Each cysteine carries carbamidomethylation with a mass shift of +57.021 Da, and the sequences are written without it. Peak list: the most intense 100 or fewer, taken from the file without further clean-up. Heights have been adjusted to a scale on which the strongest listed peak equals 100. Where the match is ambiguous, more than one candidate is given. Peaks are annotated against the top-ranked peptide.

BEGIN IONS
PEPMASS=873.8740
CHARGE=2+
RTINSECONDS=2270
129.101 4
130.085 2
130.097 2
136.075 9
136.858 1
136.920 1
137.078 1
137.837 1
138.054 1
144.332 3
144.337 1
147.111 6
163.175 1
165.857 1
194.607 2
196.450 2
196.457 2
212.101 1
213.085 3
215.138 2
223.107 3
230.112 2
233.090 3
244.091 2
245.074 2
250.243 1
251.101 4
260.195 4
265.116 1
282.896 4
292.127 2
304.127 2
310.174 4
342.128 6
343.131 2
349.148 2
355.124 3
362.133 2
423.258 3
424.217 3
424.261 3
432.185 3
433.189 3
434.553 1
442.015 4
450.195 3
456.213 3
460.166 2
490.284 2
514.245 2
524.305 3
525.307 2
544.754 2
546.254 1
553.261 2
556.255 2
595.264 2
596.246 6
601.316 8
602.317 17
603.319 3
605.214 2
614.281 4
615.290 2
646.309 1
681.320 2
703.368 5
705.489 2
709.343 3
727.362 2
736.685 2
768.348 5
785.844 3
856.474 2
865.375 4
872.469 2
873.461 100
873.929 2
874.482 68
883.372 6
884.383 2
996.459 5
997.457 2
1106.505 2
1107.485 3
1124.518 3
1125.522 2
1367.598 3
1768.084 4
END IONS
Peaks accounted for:
129.101 y1-H2O
130.085 y1-NH3
136.075 immonium Y
137.078 immonium Y isotope
147.111 y1
223.107 a2
233.090 b2-H2O
251.101 b2
310.174 y2
362.133 b3-H2O
424.217 y3
460.166 internal SEDQ
553.261 y4
605.214 b5-H2O
681.320 y5
768.348 y6
883.372 y7
884.383 y7 isotope
996.459 y8
997.457 y8 isotope
1106.505 y9-H2O
1107.485 y9-NH3
1124.518 y9
1125.522 y9 isotope
1367.598 y11
Plausible peptides:
1. YSEDQQLDSQENYK [very high, 99%]
Mods: none
Chemical formula: C73H107N19O31
Mass error: -2.6 ppm
Observed mass: 1745.733 Da
Order taken from the database: Y1-S2, D4-Q5

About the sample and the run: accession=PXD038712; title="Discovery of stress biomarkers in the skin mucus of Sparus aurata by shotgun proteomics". The sample was taken from Sparus aurata. Conditions of this sample: material: skin mucus; treatment: hypoxia. Protease for the digest: trypsin. Acquired on Q Exactive.